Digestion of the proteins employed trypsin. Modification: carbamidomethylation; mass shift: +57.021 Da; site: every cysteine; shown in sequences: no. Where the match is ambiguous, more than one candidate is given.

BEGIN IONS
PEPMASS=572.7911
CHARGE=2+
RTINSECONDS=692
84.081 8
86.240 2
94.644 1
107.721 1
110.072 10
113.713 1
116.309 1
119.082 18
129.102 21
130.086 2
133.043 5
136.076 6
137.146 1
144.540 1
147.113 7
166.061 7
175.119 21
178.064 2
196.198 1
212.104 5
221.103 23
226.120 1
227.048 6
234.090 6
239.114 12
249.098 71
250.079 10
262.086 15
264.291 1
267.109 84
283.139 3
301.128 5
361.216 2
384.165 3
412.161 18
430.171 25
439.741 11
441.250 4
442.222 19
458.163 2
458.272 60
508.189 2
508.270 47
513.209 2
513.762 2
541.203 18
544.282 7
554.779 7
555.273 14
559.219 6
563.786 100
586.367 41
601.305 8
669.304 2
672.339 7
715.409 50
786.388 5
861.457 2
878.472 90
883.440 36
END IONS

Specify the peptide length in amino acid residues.
Residue count: 9.

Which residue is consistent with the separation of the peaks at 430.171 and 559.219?
The gap comes to 129.048. The residue that fits is glutamate (E), residue mass 129.043.

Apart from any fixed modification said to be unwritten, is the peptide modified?
No, none.

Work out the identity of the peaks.
175.12 y1 +R
361.22 y3 +SV
458.27 y4 +P
586.37 y5 +K
715.41 y6 +E
878.47 y7 +Y
439.74 y7(2+)
508.27 y8(2+) +H
267.11 b2 +EH
430.17 b3 +Y
559.22 b4 +E
441.25 y4-NH3
249.10 b2-H2O
412.16 b3-H2O
541.20 b4-H2O
669.30 b5-H2O
239.11 a2
563.79 precursor-H2O(2+)
301.13 internal HY
84.08 immonium K-NH3
110.07 immonium H
136.08 immonium Y

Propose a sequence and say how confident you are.
EHYEKPSVR - very strong
Probably mixed in: TCPNAGPAGGSR, charge 2, m/z 572.76; its peaks: b2 262.09, y6 544.28, y7 601.31, y8 672.34, y9 786.39, y10 883.44